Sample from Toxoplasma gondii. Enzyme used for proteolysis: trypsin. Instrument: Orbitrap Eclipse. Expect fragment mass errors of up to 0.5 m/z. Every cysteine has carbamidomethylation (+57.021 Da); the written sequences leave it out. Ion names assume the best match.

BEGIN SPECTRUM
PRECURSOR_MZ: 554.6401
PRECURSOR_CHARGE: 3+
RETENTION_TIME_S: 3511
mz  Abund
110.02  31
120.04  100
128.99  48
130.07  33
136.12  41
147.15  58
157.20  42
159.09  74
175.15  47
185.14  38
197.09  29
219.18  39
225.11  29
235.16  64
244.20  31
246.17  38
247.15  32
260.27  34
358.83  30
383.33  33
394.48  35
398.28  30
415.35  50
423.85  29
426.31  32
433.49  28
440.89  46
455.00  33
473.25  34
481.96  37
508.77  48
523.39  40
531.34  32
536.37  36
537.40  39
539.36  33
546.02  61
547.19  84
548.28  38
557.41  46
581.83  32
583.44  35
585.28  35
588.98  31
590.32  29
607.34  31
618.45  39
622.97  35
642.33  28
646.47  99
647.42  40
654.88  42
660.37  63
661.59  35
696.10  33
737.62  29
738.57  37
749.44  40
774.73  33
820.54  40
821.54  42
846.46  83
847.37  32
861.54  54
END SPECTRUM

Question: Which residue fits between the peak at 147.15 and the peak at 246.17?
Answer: The two peaks differ by 99.02; this matches valine (V), residue mass 99.07.

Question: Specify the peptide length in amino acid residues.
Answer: It has 16 residues.

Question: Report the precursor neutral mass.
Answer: 1660.898 Da, from (m/z − 1.00728) × 3.

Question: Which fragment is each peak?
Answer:
ion	m/z
imm(F)	120.04
y1	147.15
b4^2+	225.11
b2	244.20
y2	246.17
y10^2+	508.77
b6	646.47
b6 M+1	647.42
y7	749.44
y8	820.54

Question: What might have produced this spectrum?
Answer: SRGFVVPVADM(+15.99)VAAVK
Est. probability: 0.99

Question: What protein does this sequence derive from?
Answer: Transmembrane protein (TGME49_258870, S8F787), residues 485 to 500.

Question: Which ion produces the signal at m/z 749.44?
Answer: At m/z 749.44: y7, corresponding to the last 7 residues (DMVAAVK), charge 1+.

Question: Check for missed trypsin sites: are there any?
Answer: The chain stayed uncut after R2, which makes 1.